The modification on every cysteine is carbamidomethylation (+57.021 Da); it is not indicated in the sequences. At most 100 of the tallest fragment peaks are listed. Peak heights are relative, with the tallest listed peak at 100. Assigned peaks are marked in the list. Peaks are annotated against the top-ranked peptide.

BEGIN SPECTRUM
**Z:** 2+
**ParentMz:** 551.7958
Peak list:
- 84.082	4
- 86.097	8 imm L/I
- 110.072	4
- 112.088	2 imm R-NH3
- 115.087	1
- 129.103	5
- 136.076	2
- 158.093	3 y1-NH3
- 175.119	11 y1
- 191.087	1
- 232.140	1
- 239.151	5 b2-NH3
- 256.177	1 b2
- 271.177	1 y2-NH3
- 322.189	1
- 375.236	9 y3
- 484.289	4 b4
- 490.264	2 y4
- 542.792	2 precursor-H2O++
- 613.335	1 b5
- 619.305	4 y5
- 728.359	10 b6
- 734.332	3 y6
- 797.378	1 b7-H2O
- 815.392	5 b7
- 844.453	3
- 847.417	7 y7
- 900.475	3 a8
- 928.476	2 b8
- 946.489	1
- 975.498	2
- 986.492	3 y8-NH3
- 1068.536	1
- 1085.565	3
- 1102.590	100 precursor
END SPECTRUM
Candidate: VRLDEDSLR
Certainty: 0.99
Elemental formula: C45H79N15O17 | Calculated monoisotopic mass: 1101.5778 Da | Precursor mass error: -0.7 ppm | Bond coverage: 7 of 8 | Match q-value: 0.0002 | Protein match: Aminopeptidase N (pepN5, A0ABY3Z653) | Organism: Streptomyces rimosus | Observed mass: 1101.577 Da | Order not shown by the fragments: V1-R2

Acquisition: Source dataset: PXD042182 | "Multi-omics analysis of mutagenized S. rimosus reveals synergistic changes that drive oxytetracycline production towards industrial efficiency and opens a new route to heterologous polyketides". Biological source: Streptomyces rimosus subsp. rimosus. The sample: material: cells. Digested with trypsin. The mass spectrometer used for acquisition was Q Exactive HF. Processing: isotope clusters collapsed and converted to charge 1; other peaks left as measured.